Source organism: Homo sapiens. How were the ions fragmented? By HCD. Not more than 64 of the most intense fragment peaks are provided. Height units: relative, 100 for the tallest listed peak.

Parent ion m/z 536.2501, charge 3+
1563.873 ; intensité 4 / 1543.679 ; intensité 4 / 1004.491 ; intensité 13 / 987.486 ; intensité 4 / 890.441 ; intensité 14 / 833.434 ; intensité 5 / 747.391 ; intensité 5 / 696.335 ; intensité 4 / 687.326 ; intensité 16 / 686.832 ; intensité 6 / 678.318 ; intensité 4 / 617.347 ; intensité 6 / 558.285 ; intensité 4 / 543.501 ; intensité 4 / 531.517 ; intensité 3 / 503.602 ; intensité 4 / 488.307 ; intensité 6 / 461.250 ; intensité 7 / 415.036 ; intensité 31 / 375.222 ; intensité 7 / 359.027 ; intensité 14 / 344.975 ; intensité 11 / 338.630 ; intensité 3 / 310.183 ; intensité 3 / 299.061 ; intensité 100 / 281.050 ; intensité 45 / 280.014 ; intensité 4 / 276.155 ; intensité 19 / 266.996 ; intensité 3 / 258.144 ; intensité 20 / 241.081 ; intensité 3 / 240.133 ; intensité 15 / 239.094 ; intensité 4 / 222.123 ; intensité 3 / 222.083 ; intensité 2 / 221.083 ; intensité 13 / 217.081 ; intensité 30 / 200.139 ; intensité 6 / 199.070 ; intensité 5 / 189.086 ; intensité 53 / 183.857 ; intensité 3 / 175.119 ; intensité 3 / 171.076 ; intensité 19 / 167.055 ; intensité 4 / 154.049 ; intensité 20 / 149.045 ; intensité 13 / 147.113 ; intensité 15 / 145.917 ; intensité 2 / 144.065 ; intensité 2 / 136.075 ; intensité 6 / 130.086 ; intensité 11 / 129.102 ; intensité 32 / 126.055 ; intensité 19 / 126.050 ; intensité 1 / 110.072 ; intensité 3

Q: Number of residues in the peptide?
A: Peptide length = 14 residues.

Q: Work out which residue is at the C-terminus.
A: K, that is, lysine.

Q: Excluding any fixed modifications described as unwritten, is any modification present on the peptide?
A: None to report.

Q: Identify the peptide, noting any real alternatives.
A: SEEEKNGSEELVEK (very high, 99%)

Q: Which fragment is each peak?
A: 147.113 y1, 276.155 y2, 375.222 y3, 488.307 y4, 617.347 y5, 833.434 y7, 890.441 y8, 1004.491 y9, 217.081 b2, 129.102 y1-H2O, 130.086 y1-NH3, 258.144 y2-H2O, 558.285 y10-NH3 2+, 686.832 y12-H2O 2+, 687.326 y12-NH3 2+, 199.070 b2-H2O, 189.086 a2

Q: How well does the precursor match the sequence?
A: Error -5.3 ppm vs. calculated m/z 536.2529.